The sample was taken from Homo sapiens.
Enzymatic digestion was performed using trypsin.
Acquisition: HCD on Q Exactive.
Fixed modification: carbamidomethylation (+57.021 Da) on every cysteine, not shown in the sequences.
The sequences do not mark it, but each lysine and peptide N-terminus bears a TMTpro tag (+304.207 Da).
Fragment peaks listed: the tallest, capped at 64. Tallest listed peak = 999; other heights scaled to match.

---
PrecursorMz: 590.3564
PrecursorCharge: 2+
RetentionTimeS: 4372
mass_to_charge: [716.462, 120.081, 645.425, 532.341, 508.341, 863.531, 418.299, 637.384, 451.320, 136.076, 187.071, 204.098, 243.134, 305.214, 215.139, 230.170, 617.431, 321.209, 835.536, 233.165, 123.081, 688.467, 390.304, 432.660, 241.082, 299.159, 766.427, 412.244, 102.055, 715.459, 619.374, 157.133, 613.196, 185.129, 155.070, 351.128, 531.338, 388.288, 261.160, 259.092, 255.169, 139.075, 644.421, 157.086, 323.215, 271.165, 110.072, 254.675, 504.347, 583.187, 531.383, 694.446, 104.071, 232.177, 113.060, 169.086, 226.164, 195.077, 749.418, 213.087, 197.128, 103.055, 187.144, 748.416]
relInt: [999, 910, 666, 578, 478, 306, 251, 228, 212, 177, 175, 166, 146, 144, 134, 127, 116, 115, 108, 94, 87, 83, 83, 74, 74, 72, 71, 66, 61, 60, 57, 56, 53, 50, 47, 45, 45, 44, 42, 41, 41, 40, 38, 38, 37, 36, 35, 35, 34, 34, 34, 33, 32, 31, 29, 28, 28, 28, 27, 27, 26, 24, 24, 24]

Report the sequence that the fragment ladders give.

The precursor at m/z 590.3564, charge 2+, has a neutral mass of 1178.698 Da.

Starting from a proton (1.007), the b series reads from the N-terminus:
b1 418.299: +417.292 = L/I with the terminal +304.21
b2 532.341: +114.042 = N
b3 645.425: +113.084 = L/I
b4 716.462: +71.037 = A
b5 863.531: +147.069 = F
Gap between the last b ion and the whole peptide (MH+, less water): 298.16 = an unread stretch

These steps get as far as LNLAF[gap 298.16], leaving the gaps open. Any L could be I.

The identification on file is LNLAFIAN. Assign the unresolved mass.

298.16 = IAN (calculated 298.164)
Peptide mass: 1178.698 Da (calculated).

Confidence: fairly confident
Identified fragments: 120.081 -> imm F, 157.133 -> internal LA-CO, 185.129 -> internal LA, 187.071 -> y2-NH3, 204.098 -> y2, 233.165 -> internal FI-CO, 261.160 -> internal FI, 305.214 -> cleaved tag, 390.304 -> a1, 418.299 -> b1, 504.347 -> a2, 532.341 -> b2, 617.431 -> a3, 645.425 -> b3, 688.467 -> a4, 716.462 -> b4, 835.536 -> a5, 863.531 -> b5